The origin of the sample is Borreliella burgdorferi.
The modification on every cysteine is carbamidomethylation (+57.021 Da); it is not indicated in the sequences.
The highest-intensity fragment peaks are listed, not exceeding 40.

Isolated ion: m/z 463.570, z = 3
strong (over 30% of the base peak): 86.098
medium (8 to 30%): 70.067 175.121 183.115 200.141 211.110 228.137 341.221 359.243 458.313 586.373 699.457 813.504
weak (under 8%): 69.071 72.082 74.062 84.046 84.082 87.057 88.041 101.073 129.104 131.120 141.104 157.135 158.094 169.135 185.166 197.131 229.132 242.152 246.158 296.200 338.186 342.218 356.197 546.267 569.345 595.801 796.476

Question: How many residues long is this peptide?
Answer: Length: 11 residues.

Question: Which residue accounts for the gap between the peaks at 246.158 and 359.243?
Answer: That is a gap of 113.085, so it matches leucine or isoleucine (L/I) (residue mass 113.084).

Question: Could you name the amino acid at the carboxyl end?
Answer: R, that is, arginine.

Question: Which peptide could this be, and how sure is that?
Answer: (ac)-AKEFGIY(ph)VIAR, probability 0.99

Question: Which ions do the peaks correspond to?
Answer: {"imm. V": 72.082, "imm. E-H2O": 84.046, "imm. K-NH3": 84.082, "imm. L/I": 86.098, "y1-NH3": 158.094, "y1": 175.121, "y2-NH3": 229.132, "b2": 242.152, "y2": 246.158, "y3-NH3": 342.218, "y3": 359.243, "y4": 458.313}

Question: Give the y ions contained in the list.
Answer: y1, y2, y3 and y4.